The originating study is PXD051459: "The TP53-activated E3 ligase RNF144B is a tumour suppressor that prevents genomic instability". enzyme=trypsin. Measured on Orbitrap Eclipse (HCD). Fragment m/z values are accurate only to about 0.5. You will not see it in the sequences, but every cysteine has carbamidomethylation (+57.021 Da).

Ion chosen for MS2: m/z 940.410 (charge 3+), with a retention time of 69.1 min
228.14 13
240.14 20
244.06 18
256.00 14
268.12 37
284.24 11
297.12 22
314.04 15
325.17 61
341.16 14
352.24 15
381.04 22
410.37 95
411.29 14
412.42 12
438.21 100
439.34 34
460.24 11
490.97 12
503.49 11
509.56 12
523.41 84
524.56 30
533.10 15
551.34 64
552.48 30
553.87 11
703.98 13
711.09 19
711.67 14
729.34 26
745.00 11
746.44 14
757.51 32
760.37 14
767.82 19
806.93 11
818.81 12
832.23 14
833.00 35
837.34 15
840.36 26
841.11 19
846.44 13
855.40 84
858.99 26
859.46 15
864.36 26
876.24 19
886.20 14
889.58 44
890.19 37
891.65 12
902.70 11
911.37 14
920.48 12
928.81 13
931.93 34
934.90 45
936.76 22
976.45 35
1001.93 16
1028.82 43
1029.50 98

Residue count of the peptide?
Number of residues: 25.

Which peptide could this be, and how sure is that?
1. PGLGLLPDYDDEEEEEEEGGGEERR | 0.99

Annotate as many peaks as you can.
ion	m/z
a3	240.14
b3	268.12
b4	325.17
y6++	352.24
b5	438.21
b5 iso1	439.34
y3	460.24
b6	551.34
b6 iso1	552.48
y7	760.37
y13++	767.82
y14++	832.23
b15++	837.34
y15++	890.19
y17++	1028.82

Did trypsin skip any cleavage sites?
1, on the C-terminal side of R24.

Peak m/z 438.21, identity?
The peak at m/z 438.21 is b5: the first 5 residues (PGLGL), charge 1+.

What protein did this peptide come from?
Zinc finger protein 830 (Znf830, Q8R1N0), residues 145 to 169 (not unique: other genes encoding it, 1).